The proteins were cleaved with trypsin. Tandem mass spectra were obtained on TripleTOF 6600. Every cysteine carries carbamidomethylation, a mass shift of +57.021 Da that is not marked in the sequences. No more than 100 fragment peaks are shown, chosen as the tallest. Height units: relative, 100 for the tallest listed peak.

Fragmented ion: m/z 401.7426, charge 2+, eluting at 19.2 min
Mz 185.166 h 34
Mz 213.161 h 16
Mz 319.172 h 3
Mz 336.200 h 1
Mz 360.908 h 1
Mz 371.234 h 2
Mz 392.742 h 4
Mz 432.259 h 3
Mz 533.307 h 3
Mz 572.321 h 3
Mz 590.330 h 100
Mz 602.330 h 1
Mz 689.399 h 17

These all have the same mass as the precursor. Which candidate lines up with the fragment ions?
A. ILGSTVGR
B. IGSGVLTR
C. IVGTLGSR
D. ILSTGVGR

C = IVGTLGSR.

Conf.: 99%
Annotated peaks:
ion	m/z
a2	185.166
b2	213.161
y3	319.172
y7-H2O++	336.200
b4	371.234
precursor-H2O++	392.742
y4	432.259
y5	533.307
y6-H2O	572.321
y6	590.330
y7	689.399